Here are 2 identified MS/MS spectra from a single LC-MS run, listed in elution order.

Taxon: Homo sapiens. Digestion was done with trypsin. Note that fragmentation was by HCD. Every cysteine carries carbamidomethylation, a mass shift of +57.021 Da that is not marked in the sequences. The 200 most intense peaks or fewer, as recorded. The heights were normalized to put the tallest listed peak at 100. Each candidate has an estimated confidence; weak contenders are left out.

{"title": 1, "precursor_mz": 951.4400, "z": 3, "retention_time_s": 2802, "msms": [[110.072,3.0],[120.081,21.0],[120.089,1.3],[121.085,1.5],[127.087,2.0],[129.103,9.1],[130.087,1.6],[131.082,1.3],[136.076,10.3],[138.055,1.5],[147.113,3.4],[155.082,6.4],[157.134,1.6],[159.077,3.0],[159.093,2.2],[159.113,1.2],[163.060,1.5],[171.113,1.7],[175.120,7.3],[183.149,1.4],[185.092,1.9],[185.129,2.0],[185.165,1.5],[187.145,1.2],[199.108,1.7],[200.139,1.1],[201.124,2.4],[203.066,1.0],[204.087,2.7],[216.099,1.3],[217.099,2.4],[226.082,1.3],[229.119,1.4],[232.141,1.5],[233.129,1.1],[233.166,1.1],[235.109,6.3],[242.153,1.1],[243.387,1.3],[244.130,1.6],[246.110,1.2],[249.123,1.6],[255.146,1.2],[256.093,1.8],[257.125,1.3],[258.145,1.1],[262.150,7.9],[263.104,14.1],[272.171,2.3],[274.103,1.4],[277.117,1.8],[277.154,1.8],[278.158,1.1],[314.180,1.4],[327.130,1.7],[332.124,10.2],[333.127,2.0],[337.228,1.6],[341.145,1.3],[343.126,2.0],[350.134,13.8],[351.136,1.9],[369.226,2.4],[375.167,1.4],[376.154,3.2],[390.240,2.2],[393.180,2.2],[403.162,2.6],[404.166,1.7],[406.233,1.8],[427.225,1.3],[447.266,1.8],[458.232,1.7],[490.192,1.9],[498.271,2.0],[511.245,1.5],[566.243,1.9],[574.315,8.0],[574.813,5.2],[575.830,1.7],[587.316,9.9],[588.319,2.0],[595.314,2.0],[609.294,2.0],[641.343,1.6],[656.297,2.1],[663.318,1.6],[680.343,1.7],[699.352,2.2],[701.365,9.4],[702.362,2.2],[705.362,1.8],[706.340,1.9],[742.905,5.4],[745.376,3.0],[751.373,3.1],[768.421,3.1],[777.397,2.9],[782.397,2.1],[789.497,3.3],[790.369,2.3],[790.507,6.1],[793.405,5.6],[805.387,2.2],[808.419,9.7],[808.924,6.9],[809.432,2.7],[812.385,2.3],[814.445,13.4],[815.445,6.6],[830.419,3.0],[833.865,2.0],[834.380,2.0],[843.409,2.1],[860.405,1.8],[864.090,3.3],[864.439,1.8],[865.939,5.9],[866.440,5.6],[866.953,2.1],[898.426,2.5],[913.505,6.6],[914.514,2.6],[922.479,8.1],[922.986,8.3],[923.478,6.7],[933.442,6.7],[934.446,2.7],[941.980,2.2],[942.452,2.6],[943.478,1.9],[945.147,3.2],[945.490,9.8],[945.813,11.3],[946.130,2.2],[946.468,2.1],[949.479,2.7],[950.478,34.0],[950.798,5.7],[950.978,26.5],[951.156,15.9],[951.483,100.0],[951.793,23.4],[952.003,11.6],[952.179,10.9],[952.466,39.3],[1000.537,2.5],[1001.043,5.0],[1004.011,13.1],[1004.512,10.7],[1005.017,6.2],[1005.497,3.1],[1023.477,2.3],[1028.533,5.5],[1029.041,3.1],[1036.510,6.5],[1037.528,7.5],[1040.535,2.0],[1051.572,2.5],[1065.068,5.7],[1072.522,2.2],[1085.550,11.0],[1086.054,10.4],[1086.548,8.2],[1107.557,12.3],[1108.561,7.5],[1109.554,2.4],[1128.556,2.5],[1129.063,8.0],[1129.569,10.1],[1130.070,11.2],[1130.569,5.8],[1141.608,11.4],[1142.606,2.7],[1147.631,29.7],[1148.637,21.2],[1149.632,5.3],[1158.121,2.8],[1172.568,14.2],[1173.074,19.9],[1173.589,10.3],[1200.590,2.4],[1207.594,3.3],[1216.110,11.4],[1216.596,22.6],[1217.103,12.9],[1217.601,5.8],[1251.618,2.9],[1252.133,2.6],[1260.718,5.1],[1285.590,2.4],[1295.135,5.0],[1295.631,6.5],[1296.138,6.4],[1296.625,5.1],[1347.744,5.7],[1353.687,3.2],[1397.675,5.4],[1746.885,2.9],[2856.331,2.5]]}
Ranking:
  FDSASSSYYLDMHSLPHVINPVESR at M+1 (probable, 90%)
Peak annotations:
- 110.072: immonium H
- 120.081: immonium F
- 121.085: immonium F isotope
- 131.082: int SA-CO
- 136.076: immonium Y
- 159.077: int SA
- 175.120: y1
- 201.124: int SL
- 203.066: int DS
- 229.119: int LD
- 235.109: a2
- 246.110: int SAS
- 256.093: int DSA-H2O
- 262.150: y2
- 263.104: b2
- 274.103: int DSA
- 277.154: int YL
- 332.124: b3-H2O
- 333.127: b3-H2O isotope
- 350.134: b3
- 351.136: b3 isotope
- 403.162: b4-H2O
- 490.192: b5-H2O
- 574.315: y10++
- 574.813: y10++ isotope
- 587.316: y5
- 588.319: y5 isotope
- 701.365: y6
- 702.362: y6 isotope
- 742.905: y13++
- 808.419: y14++
- 808.924: y14++ isotope
- 809.432: y14++ 2nd isotope
- 814.445: y7
- 815.445: y7 isotope
- 865.939: y15++
- 866.440: y15++ isotope
- 913.505: y8
- 914.514: y8 isotope
- 922.479: y16++
- 922.986: y16++ isotope
- 1004.011: y17++
- 1004.512: y17++ isotope
- 1005.017: y17++ 2nd isotope
- 1085.550: y18++
- 1086.054: y18++ isotope
- 1086.548: y18++ 2nd isotope
- 1129.063: y19++
- 1129.569: y19++ isotope
- 1130.070: y19++ 2nd isotope
- 1130.569: y19++ 3rd isotope
- 1147.631: y10
- 1148.637: y10 isotope
- 1149.632: y10 2nd isotope
- 1172.568: y20++
- 1173.074: y20++ isotope
- 1207.594: y21-NH3++
- 1216.110: y21++
- 1251.618: y22++
- 1260.718: y11
- 1295.135: y23++
- 1295.631: y23++ isotope
- 1296.138: y23++ 2nd isotope
- 1347.744: y12

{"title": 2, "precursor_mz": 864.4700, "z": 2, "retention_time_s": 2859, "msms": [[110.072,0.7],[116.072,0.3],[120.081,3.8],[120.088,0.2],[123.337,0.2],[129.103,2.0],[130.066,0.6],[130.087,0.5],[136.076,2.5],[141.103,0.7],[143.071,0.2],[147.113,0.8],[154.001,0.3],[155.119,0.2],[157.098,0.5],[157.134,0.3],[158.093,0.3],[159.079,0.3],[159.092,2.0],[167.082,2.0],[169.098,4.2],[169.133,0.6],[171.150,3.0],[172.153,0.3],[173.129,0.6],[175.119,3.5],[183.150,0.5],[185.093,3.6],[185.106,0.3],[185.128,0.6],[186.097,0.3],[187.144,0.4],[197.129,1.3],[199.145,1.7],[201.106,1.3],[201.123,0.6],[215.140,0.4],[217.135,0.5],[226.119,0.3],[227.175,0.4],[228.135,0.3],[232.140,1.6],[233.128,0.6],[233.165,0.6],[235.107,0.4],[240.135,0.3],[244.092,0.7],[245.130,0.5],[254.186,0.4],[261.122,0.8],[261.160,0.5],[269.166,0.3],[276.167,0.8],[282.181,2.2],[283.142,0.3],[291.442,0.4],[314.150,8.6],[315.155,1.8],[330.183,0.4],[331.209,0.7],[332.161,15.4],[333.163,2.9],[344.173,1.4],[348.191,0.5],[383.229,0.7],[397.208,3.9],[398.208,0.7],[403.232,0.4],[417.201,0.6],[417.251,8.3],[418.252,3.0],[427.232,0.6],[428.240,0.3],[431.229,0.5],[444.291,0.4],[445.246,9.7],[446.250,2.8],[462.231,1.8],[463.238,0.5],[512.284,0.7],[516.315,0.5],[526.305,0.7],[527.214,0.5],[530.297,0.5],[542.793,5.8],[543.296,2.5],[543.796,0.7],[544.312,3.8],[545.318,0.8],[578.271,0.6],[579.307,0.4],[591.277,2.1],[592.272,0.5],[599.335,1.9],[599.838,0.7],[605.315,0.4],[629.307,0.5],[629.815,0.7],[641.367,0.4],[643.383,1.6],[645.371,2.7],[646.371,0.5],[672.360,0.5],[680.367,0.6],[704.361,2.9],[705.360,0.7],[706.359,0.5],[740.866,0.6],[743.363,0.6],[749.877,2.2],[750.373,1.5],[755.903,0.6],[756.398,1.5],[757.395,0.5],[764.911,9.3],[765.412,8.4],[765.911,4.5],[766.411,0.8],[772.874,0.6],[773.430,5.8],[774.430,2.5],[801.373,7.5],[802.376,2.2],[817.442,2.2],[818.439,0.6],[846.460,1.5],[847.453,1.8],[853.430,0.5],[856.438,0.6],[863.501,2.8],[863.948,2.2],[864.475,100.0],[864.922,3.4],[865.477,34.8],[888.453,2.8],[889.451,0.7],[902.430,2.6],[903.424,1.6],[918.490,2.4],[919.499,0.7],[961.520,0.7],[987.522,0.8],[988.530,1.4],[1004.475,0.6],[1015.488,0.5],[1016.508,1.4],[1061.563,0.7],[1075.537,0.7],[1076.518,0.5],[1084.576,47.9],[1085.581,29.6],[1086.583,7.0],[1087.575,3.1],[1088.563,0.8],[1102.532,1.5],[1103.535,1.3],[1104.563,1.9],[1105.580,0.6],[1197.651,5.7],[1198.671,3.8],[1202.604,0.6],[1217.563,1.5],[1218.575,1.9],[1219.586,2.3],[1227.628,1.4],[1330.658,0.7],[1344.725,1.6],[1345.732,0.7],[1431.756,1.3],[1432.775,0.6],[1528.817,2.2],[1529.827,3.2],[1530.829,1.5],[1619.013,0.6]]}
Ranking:
  VVPSFLPVDQGGSLVGR at M+1 (probable, 90%)
Peak annotations:
- 120.081: immonium F
- 129.103: int VG-CO
- 157.098: int VG
- 158.093: y1-NH3
- 167.082: int PS-H2O
- 169.133: int VP-CO
- 171.150: a2
- 172.153: a2 isotope
- 173.129: int SL-CO
- 175.119: y1
- 185.093: int PS
- 186.097: int PS isotope
- 197.129: int VP
- 199.145: b2
- 201.123: int SL
- 232.140: y2
- 233.165: int FL-CO
- 235.107: int SF
- 244.092: int DQ
- 261.160: int FL
- 314.150: int PSF-H2O
- 315.155: int PSF-H2O isotope
- 330.183: int SFL-H2O
- 331.209: y3
- 332.161: int PSF
- 333.163: int PSF isotope
- 348.191: int SFL
- 383.229: b4
- 431.229: int VPSF
- 444.291: y4
- 445.246: int PSFL
- 446.250: int PSFL isotope
- 512.284: b5-H2O
- 530.297: b5
- 542.793: y11++
- 543.296: y11++ isotope
- 543.796: y11++ 2nd isotope
- 599.335: y12++
- 599.838: y12++ isotope
- 641.367: int PSFLPV
- 643.383: b6
- 645.371: y7
- 646.371: y7 isotope
- 755.903: y15-H2O++
- 756.398: y8-NH3
- 757.395: y8-NH3 isotope
- 764.911: y15++
- 765.412: y15++ isotope
- 765.911: y15++ 2nd isotope
- 766.411: y15++ 3rd isotope
- 773.430: y8
- 774.430: y8 isotope
- 888.453: y9
- 889.451: y9 isotope
- 987.522: y10
- 988.530: y10 isotope
- 1084.576: y11
- 1085.581: y11 isotope
- 1086.583: y11 2nd isotope
- 1197.651: y12
- 1344.725: y13
- 1345.732: y13 isotope
- 1431.756: y14
- 1528.817: y15
- 1529.827: y15 isotope
- 1530.829: y15 2nd isotope